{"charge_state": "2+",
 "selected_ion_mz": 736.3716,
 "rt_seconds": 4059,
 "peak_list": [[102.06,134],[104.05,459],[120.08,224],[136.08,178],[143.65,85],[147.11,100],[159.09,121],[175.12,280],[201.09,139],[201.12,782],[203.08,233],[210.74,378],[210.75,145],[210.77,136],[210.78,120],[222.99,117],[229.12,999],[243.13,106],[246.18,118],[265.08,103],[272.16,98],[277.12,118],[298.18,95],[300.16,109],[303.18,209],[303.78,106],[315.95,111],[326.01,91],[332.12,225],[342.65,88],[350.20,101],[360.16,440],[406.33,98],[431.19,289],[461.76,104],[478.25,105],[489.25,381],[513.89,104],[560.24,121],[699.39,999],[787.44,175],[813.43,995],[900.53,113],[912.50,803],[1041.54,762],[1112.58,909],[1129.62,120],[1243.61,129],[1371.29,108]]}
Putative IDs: {"DLMAEVNPIWQR": "very high"}
Mods: none; Elemental formula: C65H102N18O19S; Monoisotopic mass: 1470.7289 Da; Termini: one end was not made by the enzyme
Labelled peaks: 102.06 is Imm-E | 104.05 is Imm-M | 159.09 is Imm-W | 175.12 is y1+ | 201.09 is internal AE | 201.12 is a2+ | 203.08 is internal MA | 229.12 is b2+ | 300.16 is internal AEV | 303.18 is y2+ | 332.12 is internal MAE | 360.16 is b3+ | 431.19 is b4+ | 489.25 is y3+ | 560.24 is b5+ | 699.39 is y5+ | 813.43 is y6+ | 912.50 is y7+ | 1041.54 is y8+ | 1112.58 is y9+ | 1243.61 is y10+

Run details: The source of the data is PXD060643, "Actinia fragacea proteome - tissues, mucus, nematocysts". The sample under study is from Actinia fragacea. Sample conditions: extract: SDT buffer protein extract, trypsin digest. Enzyme used for proteolysis: trypsin. Acquisition details: instrument Q Exactive HF, fragmentation HCD.